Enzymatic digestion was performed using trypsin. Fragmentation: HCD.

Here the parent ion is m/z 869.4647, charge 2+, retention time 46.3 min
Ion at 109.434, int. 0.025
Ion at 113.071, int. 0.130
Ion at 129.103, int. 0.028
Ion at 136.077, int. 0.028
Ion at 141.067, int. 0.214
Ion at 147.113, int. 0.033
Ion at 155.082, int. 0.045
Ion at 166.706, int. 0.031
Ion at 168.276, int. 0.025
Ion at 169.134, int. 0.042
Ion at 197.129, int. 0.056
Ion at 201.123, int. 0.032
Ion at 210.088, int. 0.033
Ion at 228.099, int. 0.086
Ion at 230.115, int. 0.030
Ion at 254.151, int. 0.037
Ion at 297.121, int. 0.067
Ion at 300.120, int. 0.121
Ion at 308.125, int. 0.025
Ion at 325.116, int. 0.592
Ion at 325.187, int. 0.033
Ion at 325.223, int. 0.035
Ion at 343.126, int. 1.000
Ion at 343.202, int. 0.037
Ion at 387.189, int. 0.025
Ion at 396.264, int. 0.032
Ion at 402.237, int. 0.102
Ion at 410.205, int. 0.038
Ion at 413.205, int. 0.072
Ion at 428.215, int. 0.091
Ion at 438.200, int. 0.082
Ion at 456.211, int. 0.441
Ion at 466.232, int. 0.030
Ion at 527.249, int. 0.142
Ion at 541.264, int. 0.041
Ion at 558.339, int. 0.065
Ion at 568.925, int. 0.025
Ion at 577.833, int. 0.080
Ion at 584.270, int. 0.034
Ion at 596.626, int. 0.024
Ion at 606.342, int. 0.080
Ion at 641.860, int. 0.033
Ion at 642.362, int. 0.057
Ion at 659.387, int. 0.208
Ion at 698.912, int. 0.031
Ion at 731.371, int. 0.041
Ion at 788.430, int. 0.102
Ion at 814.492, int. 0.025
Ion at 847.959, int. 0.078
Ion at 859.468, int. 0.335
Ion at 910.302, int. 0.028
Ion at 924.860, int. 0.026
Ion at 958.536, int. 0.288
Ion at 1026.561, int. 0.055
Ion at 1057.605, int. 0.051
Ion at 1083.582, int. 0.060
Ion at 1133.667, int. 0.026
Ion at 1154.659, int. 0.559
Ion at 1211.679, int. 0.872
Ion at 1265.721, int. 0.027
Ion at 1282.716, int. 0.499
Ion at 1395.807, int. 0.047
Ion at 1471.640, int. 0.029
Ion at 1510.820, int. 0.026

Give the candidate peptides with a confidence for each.
[+43.0058]-PSDLAGPVVAETRPGTK
Confidence: 99%

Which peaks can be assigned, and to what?
ion	m/z
y1 +K	147.113
y4 +PGT	402.237
y5 +R	558.339
y6 +T	659.387
y7 +E	788.430
y8 +A	859.468
y9 +V	958.536
y10 +V	1057.605
y11 +P	1154.659
y11++	577.833
y12 +G	1211.679
y12++	606.342
y13 +A	1282.716
y13++	641.860
y14 +L	1395.807
y15 +D	1510.820
b1 +[+43.0058]-P	141.067
b2 +S	228.099
b3 +D	343.126
b4 +L	456.211
b5 +A	527.249
b6 +G	584.270
y1-H2O	129.103
y6-NH3	642.362
b2-H2O	210.088
b3-H2O	325.116
b4-H2O	438.200
a1	113.071
a4	428.215
internal GP	155.082
internal PV-CO	169.134
internal PV	197.129
internal GPV	254.151
internal AGPV	325.187
internal SDLA	387.189

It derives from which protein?
Myomesin-1 (MYOM1, P52179), residues 1126 to 1142.

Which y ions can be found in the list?
y1, y4, y5, y6, y7, y8, y9, y10, y11, y12, y13, y14 and y15.

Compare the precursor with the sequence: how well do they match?
Since the calculated m/z is 869.4601, the error works out to +5.3 ppm.